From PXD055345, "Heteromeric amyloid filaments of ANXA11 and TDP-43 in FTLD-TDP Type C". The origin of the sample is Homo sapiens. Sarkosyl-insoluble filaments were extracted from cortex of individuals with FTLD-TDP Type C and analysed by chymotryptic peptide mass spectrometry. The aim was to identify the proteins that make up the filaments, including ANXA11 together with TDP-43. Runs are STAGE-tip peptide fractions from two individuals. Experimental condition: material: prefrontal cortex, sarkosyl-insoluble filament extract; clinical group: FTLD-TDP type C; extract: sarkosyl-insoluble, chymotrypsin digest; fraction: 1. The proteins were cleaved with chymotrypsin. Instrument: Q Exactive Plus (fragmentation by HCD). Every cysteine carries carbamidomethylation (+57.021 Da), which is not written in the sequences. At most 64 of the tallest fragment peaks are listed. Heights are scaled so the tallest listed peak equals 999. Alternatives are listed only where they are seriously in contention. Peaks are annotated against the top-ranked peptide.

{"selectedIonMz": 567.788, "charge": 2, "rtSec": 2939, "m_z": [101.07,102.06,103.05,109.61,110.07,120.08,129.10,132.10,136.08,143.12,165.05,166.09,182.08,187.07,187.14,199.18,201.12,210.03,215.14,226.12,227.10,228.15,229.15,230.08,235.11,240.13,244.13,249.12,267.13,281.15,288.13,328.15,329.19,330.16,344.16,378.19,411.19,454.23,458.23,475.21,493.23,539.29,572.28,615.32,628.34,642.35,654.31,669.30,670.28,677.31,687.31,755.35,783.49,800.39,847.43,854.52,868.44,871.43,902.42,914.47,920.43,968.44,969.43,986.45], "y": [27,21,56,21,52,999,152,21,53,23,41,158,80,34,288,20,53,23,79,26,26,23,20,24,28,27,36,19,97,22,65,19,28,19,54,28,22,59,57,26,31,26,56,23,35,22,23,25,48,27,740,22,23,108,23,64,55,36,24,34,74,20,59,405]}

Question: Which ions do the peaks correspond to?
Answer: 102.06 (imm. E); 120.08 (imm. F); 166.09 (y1); 187.14 (a2); 215.14 (b2); 249.12 (y2-H2O); 267.13 (y2); 328.15 (int. PET); 330.16 (b3); 411.19 (int. PSPE); 475.21 (y4-H2O); 493.23 (y4); 642.35 (b6); 677.31 (y6); 868.44 (b8); 902.42 (y8-H2O); 920.43 (y8)

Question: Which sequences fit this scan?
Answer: TLDKPSPETF
Probability: 0.99